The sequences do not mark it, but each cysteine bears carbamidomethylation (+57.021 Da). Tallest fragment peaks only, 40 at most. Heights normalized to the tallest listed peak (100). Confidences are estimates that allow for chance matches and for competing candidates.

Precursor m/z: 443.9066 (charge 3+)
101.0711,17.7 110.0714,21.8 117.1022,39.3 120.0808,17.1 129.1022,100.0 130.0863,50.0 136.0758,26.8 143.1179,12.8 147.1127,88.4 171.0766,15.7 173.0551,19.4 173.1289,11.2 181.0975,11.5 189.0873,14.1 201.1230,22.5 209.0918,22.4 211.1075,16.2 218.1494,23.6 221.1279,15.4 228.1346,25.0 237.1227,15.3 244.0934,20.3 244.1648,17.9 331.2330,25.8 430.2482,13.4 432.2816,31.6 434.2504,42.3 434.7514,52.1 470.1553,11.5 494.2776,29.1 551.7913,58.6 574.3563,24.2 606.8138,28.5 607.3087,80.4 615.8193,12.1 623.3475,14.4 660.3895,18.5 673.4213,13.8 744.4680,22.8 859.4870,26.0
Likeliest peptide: VQDGADAVKDALK, 0.99
Chemical formula: C56H96N16O21; Precursor mass error: +3.3 ppm; Intensity explained: 59%; Cleavages seen: 9 of 12; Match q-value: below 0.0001; Observed mass: 1328.698 Da; Order not shown by the fragments: G4-A5, K9-D10, A11-L12
Matched peaks:
101.0711,17.7 [imm Q] 110.0714,21.8 [?] 117.1022,39.3 [?] 120.0808,17.1 [?] 129.1022,100.0 [y(1)-18] 130.0863,50.0 [y(1)-17] 136.0758,26.8 [?] 143.1179,12.8 [?] 147.1127,88.4 [y(1)] 171.0766,15.7 [?] 173.0551,19.4 [int. DG] 173.1289,11.2 [?] 181.0975,11.5 [?] 189.0873,14.1 [?] 201.1230,22.5 [?] 209.0918,22.4 [?] 211.1075,16.2 [b(2)-17] 218.1494,23.6 [?] 221.1279,15.4 [?] 228.1346,25.0 [b(2)] 237.1227,15.3 [?] 244.0934,20.3 [int. QD] 244.1648,17.9 [?] 331.2330,25.8 [y(3)] 430.2482,13.4 [y(8)^2] 432.2816,31.6 [?] 434.2504,42.3 [?] 434.7514,52.1 [?] 470.1553,11.5 [?] 494.2776,29.1 [y(10)^2] 551.7913,58.6 [y(11)^2] 574.3563,24.2 [y(5)] 606.8138,28.5 [y(12)-18^2] 607.3087,80.4 [y(12)-17^2] 615.8193,12.1 [y(12)^2] 623.3475,14.4 [?] 660.3895,18.5 [?] 673.4213,13.8 [y(6)] 744.4680,22.8 [y(7)] 859.4870,26.0 [y(8)]

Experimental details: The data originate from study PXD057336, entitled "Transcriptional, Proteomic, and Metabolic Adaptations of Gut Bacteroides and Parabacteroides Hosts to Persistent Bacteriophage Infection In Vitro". Proteolytic enzyme: trypsin. The peptide ions were fragmented by HCD; the mass spectrometer was Orbitrap Exploris 480.